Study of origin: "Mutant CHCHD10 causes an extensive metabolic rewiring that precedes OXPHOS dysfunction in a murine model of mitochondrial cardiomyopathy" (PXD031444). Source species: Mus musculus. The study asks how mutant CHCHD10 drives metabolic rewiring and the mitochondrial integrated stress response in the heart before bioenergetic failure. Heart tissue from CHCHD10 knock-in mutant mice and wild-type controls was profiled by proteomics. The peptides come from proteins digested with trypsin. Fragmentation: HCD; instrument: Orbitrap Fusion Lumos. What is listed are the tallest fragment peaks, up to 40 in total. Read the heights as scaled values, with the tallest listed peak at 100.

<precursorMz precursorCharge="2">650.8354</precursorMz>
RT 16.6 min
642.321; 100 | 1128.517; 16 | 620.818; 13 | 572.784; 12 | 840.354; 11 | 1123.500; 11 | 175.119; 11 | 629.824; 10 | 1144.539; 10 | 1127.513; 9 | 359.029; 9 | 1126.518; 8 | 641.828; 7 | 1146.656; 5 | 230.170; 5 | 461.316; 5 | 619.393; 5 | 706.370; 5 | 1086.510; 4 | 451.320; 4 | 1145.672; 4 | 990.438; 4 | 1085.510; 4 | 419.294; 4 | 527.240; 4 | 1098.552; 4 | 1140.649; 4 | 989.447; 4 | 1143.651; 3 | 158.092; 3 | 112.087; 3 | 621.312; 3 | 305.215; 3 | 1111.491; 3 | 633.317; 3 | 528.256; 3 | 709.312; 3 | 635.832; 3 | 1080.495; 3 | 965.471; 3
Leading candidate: [TMTpro]-RMMMQSGR (high, 90%)
Error: +2.1 ppm | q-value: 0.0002 | Observed mass: 1299.656 Da | Order not fixed by the main ion series: M3-G7
Fragment matches:
  642.321 prec-NH3++
  840.354 y7+
  175.119 y1+
  641.828 prec-H2O++
  461.316 b1+
  706.370 b3-NH3+
  158.092 y1-NH3+
  112.087 Imm-R-NH3
  305.215 whole tag
  709.312 y6+
  965.471 b5-NH3+